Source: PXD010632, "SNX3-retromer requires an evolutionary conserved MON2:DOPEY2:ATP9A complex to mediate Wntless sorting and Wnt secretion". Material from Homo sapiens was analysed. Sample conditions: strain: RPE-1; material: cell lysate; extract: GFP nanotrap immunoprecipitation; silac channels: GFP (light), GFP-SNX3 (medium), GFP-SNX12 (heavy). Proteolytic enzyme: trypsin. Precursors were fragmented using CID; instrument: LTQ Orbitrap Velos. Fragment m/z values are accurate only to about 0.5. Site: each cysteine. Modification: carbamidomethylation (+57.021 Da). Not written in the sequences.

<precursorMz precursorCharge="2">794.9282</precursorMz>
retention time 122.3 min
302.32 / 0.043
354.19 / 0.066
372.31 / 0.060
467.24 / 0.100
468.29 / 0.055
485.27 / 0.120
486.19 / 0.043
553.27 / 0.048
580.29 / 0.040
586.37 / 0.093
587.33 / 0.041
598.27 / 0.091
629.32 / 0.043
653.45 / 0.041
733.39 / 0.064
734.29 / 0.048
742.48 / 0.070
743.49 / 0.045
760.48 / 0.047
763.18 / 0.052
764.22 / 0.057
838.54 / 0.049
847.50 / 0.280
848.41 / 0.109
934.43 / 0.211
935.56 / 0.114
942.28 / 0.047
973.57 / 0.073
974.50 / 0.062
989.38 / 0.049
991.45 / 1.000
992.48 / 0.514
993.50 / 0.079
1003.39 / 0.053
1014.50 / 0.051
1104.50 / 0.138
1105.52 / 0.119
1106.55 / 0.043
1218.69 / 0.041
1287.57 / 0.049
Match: EIELIGSGGFGQVFK[Label:13C(6)15N(2)], 99%
Calculated monoisotopic mass: 1587.8388 Da; Mass error: +1.9 ppm; Share of listed intensity explained: 81%; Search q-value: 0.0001; Protein's organism: Homo sapiens; Measured neutral mass: 1587.842 Da
Annotated peaks:
y2: 302.32
b3-H2O: 354.19
b3: 372.31
b4-H2O: 467.24
b4: 485.27
b4 13C: 486.19
b5-H2O: 580.29
y5: 586.37
y5 13C: 587.33
b5: 598.27
y6: 733.39
b7: 742.48
b9-H2O: 838.54
y8: 847.50
y8 13C: 848.41
y9: 934.43
y9 13C: 935.56
y10-H2O: 973.57
y10: 991.45
y10 13C: 992.48
b10: 1003.39
y11: 1104.50
y11 13C: 1105.52
b13: 1287.57